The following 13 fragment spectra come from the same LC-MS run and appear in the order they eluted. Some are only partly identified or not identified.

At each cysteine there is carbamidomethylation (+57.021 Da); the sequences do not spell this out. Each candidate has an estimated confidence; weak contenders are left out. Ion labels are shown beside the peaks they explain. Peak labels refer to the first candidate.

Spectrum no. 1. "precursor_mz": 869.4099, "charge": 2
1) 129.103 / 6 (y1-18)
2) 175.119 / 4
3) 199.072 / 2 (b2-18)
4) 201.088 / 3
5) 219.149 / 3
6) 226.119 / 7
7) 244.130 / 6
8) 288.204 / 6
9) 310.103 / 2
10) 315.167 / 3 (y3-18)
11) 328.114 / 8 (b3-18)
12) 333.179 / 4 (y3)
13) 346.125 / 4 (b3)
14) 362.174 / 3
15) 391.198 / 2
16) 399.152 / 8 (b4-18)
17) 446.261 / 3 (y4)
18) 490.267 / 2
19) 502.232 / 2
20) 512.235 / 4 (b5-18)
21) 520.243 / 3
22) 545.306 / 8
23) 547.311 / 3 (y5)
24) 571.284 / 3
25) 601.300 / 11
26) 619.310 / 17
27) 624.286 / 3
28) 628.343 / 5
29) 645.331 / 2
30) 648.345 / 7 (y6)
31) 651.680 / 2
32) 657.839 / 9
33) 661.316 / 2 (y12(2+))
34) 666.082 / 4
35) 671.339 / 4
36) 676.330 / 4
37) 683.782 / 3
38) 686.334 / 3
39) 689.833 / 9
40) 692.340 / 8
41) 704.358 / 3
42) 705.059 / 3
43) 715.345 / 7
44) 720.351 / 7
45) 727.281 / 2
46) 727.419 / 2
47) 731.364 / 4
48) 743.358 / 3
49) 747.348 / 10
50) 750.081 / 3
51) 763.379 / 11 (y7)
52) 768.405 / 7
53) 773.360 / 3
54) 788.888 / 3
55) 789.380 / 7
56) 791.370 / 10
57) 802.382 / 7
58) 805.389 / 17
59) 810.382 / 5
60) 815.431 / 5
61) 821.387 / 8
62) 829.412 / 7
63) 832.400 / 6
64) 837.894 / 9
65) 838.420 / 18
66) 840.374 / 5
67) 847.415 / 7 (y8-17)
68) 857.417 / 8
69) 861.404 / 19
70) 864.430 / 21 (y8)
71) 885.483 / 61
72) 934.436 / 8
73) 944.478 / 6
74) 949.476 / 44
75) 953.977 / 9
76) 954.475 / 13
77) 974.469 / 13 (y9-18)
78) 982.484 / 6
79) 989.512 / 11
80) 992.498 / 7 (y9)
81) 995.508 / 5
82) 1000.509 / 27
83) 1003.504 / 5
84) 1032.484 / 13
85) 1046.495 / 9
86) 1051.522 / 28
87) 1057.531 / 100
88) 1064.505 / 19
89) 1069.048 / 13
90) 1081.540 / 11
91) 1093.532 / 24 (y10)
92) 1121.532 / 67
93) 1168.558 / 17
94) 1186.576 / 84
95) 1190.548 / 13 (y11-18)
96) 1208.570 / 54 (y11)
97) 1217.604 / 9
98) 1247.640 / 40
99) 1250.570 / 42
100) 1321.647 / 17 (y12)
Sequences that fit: {"ESEALDTQTDTTIEGK": 0.99}
Share of listed intensity explained: 19%; Source protein: Protoporphyrinogen oxidase (BN1205_020000, B9PIE2); Organism: Toxoplasma gondii; Precursor neutral mass: 1736.805 Da

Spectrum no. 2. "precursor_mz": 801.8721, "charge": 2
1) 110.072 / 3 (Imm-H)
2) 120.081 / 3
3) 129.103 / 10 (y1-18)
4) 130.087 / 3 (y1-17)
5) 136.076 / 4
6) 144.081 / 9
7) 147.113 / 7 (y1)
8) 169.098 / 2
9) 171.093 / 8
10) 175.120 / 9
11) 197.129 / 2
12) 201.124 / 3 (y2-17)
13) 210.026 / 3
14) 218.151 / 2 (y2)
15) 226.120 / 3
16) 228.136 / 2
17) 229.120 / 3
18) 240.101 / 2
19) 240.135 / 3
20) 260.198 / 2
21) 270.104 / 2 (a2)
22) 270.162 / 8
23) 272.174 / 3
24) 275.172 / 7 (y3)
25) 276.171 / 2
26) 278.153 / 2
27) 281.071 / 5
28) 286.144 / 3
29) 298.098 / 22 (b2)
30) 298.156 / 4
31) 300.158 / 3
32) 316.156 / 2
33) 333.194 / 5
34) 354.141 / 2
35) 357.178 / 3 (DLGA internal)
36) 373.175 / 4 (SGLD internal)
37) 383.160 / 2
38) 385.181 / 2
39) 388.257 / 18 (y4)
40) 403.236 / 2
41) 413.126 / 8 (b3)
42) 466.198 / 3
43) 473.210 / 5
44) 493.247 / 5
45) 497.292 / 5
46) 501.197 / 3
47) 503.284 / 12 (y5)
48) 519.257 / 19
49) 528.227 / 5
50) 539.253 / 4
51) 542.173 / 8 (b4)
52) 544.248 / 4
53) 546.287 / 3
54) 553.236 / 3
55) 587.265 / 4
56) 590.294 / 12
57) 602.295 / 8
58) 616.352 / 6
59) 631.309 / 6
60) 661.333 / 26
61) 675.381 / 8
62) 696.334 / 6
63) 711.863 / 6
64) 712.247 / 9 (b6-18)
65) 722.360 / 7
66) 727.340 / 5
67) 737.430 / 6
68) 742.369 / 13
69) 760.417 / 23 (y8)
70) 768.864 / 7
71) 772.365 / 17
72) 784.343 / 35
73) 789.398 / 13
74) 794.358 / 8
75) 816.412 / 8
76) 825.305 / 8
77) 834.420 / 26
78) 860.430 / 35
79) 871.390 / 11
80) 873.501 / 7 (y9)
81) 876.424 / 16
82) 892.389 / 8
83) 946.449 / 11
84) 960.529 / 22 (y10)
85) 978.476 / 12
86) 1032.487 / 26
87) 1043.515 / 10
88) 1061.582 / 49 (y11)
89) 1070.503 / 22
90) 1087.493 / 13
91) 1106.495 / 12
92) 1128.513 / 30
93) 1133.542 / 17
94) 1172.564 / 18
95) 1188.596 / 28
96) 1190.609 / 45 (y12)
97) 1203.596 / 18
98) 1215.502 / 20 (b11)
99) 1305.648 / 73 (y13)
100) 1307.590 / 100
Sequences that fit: {"CHDETSLSGLDLGAK": 0.90}
Share of listed intensity explained: 31%; Source protein: SAG-related sequence SRS47D (BN1205_036480, B9QQE9); Organism: Toxoplasma gondii; Precursor neutral mass: 1601.730 Da

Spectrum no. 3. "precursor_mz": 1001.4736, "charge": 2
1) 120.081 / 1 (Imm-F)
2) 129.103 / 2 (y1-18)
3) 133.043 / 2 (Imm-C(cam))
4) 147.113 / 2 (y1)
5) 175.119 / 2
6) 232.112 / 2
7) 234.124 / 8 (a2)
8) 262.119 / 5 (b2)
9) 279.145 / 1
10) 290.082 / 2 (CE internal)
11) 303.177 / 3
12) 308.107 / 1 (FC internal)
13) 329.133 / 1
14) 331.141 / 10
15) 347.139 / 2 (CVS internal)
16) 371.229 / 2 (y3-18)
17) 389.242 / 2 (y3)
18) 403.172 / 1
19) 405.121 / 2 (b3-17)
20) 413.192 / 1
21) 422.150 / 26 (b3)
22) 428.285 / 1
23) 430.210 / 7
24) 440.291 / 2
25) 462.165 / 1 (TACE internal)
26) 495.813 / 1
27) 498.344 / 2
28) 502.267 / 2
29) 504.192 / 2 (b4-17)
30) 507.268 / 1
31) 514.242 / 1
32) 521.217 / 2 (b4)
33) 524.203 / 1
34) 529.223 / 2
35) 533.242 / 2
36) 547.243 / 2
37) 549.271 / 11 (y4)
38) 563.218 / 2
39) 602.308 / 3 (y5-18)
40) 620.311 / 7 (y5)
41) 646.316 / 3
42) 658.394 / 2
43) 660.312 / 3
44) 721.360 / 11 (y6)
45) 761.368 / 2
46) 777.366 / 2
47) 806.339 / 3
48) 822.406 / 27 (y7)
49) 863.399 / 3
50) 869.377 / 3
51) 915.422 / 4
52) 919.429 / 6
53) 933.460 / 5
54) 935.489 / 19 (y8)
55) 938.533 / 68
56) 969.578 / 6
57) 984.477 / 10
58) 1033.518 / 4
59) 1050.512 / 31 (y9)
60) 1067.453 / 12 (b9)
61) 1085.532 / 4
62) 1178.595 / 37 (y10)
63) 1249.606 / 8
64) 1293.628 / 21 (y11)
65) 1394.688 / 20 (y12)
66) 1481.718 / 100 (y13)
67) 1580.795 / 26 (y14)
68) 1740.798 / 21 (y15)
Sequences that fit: {"NFCVSTDKDITTACELK": 0.99}
Share of listed intensity explained: 69%; Source protein: SAG-related sequence SRS43 (TGRH88_042300, A0A7J6JYP4); Organism: Toxoplasma gondii; Precursor neutral mass: 2000.933 Da

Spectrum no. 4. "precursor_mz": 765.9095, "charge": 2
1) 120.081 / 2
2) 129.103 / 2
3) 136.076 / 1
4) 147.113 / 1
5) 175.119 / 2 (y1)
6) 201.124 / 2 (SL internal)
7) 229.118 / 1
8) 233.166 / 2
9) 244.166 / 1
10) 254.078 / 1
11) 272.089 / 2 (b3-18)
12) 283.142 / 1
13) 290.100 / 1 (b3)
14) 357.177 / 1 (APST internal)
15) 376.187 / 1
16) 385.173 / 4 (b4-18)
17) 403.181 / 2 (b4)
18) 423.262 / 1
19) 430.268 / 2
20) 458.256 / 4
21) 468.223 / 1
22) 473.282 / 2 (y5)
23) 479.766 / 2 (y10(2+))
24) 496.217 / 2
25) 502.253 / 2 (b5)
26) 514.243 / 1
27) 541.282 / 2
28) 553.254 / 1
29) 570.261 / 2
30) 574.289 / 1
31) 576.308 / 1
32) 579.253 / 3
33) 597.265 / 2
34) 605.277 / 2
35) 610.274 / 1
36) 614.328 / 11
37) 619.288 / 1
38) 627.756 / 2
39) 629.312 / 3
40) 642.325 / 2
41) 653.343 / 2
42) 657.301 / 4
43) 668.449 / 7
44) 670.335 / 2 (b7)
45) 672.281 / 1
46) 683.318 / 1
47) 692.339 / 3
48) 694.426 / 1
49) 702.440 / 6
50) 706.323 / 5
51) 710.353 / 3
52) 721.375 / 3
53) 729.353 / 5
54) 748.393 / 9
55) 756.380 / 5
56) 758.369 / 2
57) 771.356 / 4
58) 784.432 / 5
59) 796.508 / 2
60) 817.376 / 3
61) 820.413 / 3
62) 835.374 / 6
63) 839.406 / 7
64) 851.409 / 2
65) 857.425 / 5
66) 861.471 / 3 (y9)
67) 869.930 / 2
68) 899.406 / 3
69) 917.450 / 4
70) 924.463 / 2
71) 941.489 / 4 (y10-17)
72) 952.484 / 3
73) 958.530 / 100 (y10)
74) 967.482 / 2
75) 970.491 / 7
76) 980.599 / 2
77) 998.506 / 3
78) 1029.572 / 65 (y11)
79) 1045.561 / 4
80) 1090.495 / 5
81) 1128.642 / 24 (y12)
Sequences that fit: {"DSSLVAPSTSIGAAVR": 0.90}
Share of listed intensity explained: 54%; Precursor neutral mass: 1529.804 Da

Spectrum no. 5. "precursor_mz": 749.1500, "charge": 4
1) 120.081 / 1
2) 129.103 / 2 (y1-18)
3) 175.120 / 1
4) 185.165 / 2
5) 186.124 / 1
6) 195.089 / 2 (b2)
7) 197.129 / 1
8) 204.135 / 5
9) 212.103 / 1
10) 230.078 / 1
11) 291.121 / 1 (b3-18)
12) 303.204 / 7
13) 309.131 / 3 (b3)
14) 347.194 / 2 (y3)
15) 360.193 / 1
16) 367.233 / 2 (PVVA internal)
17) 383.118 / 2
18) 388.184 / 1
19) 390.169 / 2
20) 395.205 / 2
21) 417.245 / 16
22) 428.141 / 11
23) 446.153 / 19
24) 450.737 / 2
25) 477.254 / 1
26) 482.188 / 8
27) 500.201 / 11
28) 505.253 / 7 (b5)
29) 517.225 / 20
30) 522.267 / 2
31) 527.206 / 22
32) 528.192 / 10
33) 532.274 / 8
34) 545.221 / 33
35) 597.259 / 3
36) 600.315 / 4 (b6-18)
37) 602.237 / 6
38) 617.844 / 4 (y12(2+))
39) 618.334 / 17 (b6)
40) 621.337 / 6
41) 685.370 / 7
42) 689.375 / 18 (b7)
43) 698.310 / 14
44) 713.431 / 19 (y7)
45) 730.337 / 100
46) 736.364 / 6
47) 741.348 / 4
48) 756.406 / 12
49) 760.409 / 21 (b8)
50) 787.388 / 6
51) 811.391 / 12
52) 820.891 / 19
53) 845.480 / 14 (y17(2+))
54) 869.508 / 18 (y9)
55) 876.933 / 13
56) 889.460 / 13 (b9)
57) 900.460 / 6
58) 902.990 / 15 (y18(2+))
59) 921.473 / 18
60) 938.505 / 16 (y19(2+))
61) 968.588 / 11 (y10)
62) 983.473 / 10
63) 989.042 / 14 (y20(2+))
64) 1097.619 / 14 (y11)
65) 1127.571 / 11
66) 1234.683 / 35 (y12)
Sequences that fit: {"GHNPVIAAEQTADGTVVVHEVGVPVVAAEK": 0.99}
Share of listed intensity explained: 36%; Precursor neutral mass: 2992.571 Da

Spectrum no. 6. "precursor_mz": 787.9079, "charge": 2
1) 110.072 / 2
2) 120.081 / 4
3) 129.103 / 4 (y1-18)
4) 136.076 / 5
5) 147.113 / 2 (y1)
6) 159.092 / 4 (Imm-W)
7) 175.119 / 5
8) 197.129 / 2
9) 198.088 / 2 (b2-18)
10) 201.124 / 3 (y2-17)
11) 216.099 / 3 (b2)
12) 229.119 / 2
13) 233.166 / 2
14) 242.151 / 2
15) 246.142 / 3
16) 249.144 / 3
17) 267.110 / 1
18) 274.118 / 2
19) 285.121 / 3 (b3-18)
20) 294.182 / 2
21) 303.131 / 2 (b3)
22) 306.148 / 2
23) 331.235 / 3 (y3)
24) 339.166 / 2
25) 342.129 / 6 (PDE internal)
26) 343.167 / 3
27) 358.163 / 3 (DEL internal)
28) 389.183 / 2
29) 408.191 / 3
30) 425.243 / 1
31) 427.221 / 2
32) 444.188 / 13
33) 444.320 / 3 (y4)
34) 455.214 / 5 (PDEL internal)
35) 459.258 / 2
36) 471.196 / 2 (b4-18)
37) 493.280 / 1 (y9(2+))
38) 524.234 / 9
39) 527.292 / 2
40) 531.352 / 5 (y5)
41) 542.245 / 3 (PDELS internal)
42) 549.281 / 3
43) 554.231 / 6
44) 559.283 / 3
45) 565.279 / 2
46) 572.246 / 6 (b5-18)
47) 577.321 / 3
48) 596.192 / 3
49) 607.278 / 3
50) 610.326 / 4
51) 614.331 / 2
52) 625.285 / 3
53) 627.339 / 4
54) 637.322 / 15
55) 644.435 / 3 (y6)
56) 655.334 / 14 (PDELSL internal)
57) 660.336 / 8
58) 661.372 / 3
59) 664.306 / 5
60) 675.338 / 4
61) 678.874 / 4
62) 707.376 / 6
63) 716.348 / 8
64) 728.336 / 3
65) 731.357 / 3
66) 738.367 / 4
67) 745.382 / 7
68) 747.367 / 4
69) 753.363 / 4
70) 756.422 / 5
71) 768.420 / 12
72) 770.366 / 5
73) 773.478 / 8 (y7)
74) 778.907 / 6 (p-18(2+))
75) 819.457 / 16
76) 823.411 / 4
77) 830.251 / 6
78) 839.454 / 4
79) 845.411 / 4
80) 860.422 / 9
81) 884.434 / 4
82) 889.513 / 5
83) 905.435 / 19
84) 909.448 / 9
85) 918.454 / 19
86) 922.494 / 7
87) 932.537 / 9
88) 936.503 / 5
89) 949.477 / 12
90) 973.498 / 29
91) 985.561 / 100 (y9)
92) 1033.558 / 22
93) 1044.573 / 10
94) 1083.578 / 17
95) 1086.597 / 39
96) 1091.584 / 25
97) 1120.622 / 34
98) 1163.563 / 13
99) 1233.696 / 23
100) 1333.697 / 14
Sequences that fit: {"QSSWTPDELSLLAK": 0.99}
Share of listed intensity explained: 25%; Source protein: DnaJ domain-containing protein (BN1205_046040, V4ZCU3); Organism: Toxoplasma gondii; Precursor neutral mass: 1573.801 Da

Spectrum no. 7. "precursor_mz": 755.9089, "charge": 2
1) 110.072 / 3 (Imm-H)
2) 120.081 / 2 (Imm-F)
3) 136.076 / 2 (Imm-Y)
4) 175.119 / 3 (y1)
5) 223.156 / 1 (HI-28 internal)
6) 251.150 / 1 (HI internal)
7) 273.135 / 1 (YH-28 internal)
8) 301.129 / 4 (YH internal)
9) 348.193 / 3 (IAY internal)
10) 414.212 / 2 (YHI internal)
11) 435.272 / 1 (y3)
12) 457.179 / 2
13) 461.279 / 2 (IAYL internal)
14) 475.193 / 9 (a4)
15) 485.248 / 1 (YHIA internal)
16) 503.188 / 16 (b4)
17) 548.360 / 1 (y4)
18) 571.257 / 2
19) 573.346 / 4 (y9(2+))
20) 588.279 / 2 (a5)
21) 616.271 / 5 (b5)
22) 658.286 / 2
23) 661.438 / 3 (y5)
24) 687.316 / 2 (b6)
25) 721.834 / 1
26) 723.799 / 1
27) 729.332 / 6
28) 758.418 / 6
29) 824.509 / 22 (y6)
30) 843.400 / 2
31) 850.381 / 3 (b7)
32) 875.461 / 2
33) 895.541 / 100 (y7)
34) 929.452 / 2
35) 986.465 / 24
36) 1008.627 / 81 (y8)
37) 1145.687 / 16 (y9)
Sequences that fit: {"SDYHIAYLLLFR": 0.99}
Share of listed intensity explained: 85%; Source protein: Ubiquitin carboxyl-terminal hydrolase (BN1205_095190, B9PJX3); Organism: Toxoplasma gondii; Precursor neutral mass: 1509.803 Da
Looks chimeric with: GSSFLQQVGM[Oxidation]EVGSLASSHGDR (3+), giving 571.257 y5, 729.332 y7, 929.452 y9, 986.465 y10

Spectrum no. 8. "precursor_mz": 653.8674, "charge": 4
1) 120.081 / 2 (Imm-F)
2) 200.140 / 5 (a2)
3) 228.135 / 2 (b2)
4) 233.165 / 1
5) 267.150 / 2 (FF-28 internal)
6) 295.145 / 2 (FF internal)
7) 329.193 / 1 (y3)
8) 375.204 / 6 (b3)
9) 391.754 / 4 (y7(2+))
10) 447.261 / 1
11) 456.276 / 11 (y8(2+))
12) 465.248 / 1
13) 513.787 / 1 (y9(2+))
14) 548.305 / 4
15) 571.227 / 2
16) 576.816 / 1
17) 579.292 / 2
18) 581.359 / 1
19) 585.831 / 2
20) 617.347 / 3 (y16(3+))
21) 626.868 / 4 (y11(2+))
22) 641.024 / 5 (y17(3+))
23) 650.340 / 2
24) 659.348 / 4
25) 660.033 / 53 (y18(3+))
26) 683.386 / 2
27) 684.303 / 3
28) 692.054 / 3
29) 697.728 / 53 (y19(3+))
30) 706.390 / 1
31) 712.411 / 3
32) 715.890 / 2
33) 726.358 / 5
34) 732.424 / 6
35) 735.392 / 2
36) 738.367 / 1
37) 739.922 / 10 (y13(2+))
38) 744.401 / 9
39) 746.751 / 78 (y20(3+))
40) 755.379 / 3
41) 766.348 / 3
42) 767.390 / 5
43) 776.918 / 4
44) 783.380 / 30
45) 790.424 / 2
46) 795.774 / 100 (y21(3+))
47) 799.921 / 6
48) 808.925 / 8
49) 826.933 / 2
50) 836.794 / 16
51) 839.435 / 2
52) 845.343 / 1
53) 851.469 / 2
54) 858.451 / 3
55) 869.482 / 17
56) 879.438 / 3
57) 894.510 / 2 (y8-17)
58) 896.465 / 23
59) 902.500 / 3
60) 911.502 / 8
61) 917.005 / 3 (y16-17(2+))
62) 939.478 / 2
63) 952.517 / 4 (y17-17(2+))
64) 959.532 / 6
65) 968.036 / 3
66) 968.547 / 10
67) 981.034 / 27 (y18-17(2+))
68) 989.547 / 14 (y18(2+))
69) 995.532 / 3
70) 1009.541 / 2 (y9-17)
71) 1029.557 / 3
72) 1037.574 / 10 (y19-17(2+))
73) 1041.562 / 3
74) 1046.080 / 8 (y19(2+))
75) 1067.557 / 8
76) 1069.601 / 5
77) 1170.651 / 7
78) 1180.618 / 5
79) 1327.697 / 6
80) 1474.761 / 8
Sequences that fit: {"NLFFIGATNRPELLDEALLRPGR": 0.99}
Share of listed intensity explained: 60%; Precursor neutral mass: 2611.440 Da
Looks chimeric with: VIHDNFGIVEGLM[Oxidation]TTVHAITATQK (4+), giving 465.248 b4, 548.305 y5, 579.292 b5, 726.358 b6, 732.424 y7, 783.380 b7, 869.482 y8, 896.465 b8, 968.547 y9, 995.532 b9, 1069.601 y10, 1170.651 y11

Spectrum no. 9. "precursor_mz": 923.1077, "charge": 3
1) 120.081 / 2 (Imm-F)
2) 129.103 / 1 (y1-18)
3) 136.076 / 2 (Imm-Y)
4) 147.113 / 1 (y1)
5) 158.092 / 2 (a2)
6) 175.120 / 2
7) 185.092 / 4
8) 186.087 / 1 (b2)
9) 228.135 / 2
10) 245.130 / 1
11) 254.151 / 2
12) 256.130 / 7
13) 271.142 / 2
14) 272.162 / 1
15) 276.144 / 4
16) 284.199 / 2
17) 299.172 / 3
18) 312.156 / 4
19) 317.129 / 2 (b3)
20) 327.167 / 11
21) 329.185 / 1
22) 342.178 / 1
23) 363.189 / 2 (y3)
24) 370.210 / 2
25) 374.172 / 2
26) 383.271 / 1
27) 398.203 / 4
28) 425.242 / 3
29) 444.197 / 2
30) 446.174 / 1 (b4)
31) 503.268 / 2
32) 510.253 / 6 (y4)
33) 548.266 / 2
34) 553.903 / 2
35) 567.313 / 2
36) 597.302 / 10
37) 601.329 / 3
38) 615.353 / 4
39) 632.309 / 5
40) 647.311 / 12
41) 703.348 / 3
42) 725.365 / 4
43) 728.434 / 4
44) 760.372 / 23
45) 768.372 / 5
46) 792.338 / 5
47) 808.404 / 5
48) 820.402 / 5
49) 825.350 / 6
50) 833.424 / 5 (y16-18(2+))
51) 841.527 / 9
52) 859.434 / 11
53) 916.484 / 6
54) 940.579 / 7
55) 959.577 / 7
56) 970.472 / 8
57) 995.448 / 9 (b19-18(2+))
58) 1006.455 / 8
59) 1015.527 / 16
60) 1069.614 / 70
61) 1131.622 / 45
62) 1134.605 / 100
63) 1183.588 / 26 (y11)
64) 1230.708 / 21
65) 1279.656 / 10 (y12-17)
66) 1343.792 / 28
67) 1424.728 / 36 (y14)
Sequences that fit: {"NAMESYLFQMQGALSGAHAHLFTDK": 0.90}
Share of listed intensity explained: 18%; Source protein: DnaK family domain containing protein (BN1205_012935, A0A125YRM9); Organism: Toxoplasma gondii; Precursor neutral mass: 2766.301 Da

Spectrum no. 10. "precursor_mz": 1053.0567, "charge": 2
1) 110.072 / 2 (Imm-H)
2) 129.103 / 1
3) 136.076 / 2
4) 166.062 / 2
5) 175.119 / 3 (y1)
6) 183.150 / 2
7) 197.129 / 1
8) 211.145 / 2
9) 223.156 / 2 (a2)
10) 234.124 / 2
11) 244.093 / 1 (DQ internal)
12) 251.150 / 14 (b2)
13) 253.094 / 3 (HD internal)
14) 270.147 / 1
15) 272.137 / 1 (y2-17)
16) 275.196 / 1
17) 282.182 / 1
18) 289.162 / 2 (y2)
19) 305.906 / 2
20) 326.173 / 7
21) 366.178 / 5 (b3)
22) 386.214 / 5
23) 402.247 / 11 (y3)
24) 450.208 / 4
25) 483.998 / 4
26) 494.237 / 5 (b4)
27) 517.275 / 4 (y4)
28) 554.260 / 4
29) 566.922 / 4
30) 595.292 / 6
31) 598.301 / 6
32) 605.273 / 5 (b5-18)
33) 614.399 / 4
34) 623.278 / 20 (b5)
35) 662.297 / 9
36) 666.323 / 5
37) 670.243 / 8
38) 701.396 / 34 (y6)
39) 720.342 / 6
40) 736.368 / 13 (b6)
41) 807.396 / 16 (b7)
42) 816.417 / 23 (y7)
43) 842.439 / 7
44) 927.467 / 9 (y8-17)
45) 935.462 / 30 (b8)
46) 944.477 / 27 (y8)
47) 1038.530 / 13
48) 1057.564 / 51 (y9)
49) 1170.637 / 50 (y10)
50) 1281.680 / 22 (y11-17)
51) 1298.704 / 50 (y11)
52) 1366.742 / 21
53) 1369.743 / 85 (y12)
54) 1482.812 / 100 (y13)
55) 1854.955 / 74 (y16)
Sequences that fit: {"LHDQELAQLLQDALDINR": 0.99}
Share of listed intensity explained: 84%; Source protein: 2-oxoglutarate dehydrogenase, mitochondrial (BN1205_103920, A0A125YTY5); Organism: Toxoplasma gondii; Precursor neutral mass: 2104.099 Da

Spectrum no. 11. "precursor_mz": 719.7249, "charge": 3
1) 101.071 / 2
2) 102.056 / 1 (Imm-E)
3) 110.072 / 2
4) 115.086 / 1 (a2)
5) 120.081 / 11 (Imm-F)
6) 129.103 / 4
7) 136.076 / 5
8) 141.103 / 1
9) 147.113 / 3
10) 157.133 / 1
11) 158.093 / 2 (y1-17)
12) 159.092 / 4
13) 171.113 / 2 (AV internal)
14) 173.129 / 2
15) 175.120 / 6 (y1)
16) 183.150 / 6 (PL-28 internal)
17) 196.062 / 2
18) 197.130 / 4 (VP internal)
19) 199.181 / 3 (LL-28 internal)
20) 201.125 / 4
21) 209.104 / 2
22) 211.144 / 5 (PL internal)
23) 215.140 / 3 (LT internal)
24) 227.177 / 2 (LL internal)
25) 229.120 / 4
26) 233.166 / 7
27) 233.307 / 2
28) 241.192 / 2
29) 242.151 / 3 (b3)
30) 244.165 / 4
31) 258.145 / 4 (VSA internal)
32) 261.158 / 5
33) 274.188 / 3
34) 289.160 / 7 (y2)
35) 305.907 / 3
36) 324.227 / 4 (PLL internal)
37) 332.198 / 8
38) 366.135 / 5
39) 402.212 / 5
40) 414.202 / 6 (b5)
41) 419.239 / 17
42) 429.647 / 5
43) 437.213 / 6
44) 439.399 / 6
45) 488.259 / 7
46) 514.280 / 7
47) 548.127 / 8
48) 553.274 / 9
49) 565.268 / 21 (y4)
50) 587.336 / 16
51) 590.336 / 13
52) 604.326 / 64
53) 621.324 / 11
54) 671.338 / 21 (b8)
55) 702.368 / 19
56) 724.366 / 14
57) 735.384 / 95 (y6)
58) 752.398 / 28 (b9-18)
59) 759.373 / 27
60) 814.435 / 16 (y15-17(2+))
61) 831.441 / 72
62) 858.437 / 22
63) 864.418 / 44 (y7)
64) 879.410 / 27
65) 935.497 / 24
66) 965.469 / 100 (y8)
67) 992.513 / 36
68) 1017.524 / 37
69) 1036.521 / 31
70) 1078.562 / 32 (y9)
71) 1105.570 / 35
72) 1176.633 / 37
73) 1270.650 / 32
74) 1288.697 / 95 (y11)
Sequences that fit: {"AAVDGVSAVVPLLTEGIFENR": 0.99}
Share of listed intensity explained: 44%; Source protein: WD domain, G-beta repeat-containing protein (BN1205_015270, B9PGW0); Organism: Toxoplasma gondii; Precursor neutral mass: 2156.153 Da

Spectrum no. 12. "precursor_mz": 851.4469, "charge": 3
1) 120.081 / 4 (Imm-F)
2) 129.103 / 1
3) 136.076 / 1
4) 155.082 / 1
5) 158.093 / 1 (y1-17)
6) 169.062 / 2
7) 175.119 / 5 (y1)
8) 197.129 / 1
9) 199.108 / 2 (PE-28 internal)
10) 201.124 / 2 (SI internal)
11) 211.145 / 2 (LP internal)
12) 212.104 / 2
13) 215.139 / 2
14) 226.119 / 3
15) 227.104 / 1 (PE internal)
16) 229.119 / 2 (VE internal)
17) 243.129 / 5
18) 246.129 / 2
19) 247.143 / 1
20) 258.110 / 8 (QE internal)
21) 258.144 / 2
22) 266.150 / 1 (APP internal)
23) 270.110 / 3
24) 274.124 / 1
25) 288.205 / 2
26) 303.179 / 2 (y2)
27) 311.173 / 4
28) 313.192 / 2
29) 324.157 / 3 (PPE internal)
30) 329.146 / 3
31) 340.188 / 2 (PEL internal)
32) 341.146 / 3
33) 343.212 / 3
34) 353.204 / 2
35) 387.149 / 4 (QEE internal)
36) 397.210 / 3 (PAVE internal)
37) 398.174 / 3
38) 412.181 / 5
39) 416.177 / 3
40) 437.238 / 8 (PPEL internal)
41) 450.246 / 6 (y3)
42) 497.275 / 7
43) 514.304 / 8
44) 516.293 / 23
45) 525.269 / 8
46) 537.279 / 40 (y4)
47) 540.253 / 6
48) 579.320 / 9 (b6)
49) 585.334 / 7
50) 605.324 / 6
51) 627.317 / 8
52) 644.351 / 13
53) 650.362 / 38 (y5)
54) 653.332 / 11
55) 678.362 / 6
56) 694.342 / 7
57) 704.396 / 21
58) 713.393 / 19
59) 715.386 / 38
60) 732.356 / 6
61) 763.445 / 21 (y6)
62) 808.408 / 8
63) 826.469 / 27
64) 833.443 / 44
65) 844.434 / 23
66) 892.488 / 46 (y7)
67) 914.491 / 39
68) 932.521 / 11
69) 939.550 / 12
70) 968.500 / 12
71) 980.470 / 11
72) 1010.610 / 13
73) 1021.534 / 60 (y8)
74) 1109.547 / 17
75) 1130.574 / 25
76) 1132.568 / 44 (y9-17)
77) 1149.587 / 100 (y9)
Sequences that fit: {"AAPPELPAVEVESIQEEILSFQR": 0.90}
Share of listed intensity explained: 46%; Source protein: Pseudouridylate synthase, related (BN1205_064960, B9Q7G7); Organism: Toxoplasma gondii; Precursor neutral mass: 2551.319 Da

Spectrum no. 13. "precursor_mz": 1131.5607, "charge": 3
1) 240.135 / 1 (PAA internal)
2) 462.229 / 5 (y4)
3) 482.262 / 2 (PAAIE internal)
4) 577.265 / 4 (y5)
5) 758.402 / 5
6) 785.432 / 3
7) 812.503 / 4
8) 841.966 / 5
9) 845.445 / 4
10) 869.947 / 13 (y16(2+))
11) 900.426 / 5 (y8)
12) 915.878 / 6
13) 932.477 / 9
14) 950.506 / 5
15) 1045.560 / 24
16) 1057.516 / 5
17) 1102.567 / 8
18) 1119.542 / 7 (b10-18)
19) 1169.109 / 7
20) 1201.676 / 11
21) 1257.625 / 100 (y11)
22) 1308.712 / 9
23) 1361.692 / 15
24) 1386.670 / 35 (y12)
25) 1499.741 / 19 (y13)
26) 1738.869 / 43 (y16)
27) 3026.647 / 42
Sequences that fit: {"TTYSLQCLGLLGESMPAAIEPLFSVHDESAR": 0.60}
Precursor neutral mass: 3391.660 Da

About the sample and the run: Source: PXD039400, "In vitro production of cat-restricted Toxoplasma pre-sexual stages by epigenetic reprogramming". The study covers Homo sapiens and Toxoplasma gondii RH. Recorded for this sample: strain: RH AP2XII-1 mAID / AP2XI-2 mAID; material: infected human foreskin fibroblast cells; genotype: AP2XII-1 and AP2XI-2 conditional double knockdown (auxin-inducible degron); treatment: indole-3-acetic acid (AP2 depletion); time: 48 h; medium: DMEM with 10% fetal bovine serum. Digestion of the proteins employed trypsin. Run on Q Exactive HF.